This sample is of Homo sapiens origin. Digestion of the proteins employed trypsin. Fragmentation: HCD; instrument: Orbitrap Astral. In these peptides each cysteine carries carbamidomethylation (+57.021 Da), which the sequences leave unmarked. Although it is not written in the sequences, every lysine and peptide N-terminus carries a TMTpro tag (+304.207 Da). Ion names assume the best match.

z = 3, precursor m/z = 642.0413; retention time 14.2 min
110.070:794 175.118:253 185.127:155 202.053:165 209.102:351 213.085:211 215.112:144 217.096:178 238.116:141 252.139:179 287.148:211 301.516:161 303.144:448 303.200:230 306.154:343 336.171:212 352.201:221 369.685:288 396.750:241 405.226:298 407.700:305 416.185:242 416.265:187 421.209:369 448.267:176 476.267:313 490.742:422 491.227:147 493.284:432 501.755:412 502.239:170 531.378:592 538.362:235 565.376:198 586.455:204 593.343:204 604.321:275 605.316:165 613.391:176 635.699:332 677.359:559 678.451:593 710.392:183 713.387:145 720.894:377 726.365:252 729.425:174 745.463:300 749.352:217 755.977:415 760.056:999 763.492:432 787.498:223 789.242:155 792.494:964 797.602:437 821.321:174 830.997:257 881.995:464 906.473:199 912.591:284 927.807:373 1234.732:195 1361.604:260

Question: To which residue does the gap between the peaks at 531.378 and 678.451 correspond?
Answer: A gap of 147.073 fits phenylalanine (F), residue mass 147.068.

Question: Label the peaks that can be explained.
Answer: 303.144 y2 +HF | 502.239 y4 +AQ | 369.685 y6^2 +HV | 906.473 y8 +PA | 531.378 b2 +IL | 678.451 b3 +F | 792.494 b4 +N | 501.755 y9-NH3^2 | 306.154 PAH internal | 405.226 PAHV internal | 604.321 PAHVAQ internal | 110.070 H immonium

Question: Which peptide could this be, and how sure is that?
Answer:
#1 ILFNLLPAHVAQHF [confident, 98%]

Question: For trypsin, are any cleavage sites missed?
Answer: Zero missed sites.

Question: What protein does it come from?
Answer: Adenylate cyclase type 1 (ADCY1, Q08828), residues 836 to 849.

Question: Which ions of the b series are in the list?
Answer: b2, b3 and b4.